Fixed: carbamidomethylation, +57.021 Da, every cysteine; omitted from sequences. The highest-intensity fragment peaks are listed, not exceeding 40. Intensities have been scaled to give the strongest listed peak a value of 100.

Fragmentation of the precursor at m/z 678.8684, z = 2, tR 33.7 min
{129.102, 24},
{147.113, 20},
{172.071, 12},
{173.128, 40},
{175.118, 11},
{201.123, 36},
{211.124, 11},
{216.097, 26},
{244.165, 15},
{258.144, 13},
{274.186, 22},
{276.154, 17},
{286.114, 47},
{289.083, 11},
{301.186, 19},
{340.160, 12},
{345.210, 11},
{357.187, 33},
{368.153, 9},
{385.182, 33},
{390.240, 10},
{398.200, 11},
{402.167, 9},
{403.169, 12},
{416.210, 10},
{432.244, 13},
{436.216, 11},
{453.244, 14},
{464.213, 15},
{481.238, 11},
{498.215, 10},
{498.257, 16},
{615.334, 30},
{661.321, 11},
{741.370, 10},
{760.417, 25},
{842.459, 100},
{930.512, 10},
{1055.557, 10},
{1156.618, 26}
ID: TVTNVPLAESPTK - 90%
Molecular formula: C59H101N15O21
Matched intensity: 40%
Cleavages seen: 7 of 12
Protein match: Muscle M-line assembly protein unc-89-like (LOC116305184, A0A6P8IYK7)
Residues the ladder does not order: T1-V2, P6-E9, P11-T12
Peak annotations: y1-H2O at 129.10, y1 at 147.11, a2 at 173.13, b2 at 201.12, y3 at 345.21, b4-H2O at 398.20, b4 at 416.21, y4 at 432.24, b5-NH3 at 498.26, y8 at 842.46, y10 at 1055.56, y11 at 1156.62

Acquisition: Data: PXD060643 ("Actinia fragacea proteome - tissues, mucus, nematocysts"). Biological source: Actinia fragacea. Proteome survey of the sea anemone Actinia fragacea, comparing the venomous nematocyst extract with four tissues (acrorhagi, tentacles, mesenteric filaments, column) and mucus secretion. Nematocysts were isolated from pooled tentacles of specimen batches, and tissues and mucus were dissected from three specimens, to catalogue toxins, antimicrobial peptides and other bioactive proteins. Recorded for this sample: material: nematocysts; extract: SDT buffer protein extract, trypsin digest. Protein digestion was performed with trypsin. Instrument used: Q Exactive HF.